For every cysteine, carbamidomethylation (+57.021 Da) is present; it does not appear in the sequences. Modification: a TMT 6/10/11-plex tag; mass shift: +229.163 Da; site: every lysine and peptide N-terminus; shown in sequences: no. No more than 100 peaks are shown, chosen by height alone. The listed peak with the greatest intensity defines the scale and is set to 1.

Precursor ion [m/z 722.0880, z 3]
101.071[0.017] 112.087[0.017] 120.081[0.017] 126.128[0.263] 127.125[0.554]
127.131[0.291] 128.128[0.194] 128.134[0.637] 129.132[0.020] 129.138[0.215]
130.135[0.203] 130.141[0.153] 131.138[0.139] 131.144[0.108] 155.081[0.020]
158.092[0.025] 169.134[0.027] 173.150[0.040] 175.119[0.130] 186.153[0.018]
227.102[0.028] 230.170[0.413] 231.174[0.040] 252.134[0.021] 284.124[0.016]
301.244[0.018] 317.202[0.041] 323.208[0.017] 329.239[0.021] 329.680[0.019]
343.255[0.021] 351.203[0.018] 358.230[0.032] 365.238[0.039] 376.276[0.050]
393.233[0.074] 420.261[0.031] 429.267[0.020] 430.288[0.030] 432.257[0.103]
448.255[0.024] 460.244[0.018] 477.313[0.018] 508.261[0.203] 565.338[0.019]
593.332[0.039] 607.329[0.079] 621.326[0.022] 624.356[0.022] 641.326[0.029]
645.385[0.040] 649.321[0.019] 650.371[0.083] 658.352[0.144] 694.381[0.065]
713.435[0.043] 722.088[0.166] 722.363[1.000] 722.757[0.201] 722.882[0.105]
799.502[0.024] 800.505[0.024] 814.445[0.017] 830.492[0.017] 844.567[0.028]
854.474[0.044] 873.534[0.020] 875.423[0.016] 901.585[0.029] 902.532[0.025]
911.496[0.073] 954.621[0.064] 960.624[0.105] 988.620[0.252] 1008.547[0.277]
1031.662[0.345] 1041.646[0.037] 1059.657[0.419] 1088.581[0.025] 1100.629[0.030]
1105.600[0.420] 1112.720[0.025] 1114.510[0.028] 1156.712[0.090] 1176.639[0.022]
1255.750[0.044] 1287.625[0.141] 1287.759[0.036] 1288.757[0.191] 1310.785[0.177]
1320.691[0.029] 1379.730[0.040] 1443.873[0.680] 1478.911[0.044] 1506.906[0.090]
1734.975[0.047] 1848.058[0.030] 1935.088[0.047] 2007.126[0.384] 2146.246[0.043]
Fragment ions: 112.09 R-NH3 immonium | 126.13 reporter ion | 127.13 reporter ion | 127.13 reporter ion | 128.13 reporter ion | 128.13 reporter ion | 129.13 reporter ion | 129.14 reporter ion | 130.14 reporter ion | 130.14 reporter ion | 131.14 reporter ion | 131.14 reporter ion | 158.09 y1-NH3 | 175.12 y1 | 230.17 cleaved tag | 231.17 cleaved tag iso1 | 252.13 int. PPG | 284.12 int. PEG | 317.20 b1 | 329.68 y6(2+) | 351.20 int. PGPV | 430.29 b2 | 432.26 y4 | 448.26 int. PPGPV | 641.33 y6-NH3 | 658.35 y6 | 722.09 precursor(3+) | 844.57 b4 | 854.47 y8 | 901.59 b5 | 911.50 y9 | 960.62 a6 | 988.62 b6 | 1008.55 y10 | 1031.66 a7 | 1041.65 b7-H2O | 1059.66 b7 | 1088.58 y11-NH3 | 1105.60 y11 | 1156.71 b8 | 1176.64 y12 | 1310.79 b10 | 1320.69 y14 | 1478.91 a12 | 1506.91 b12 | 1734.98 y16 | 1848.06 y17
Proposed peptides:
#1 SLGKGSAPPGPVPEGSIR | firm
Modifications: only the fixed ones; Calculated mass: 2163.2417 Da; Intensity explained: 60%; Protein match: Glutathione S-transferase omega-1 (GSTO1, P78417); Protein positions: 8-25; Stretches of unproven order: G3-K4, P11-V12, P13-E14, G15-I17

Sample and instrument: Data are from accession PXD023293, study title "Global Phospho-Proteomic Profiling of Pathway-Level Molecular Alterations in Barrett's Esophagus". Sample from Homo sapiens. Proteins were proteolysed with trypsin. Instrument used: Q Exactive HF-X. Charge deconvolution was applied to those fragments whose charge was readable.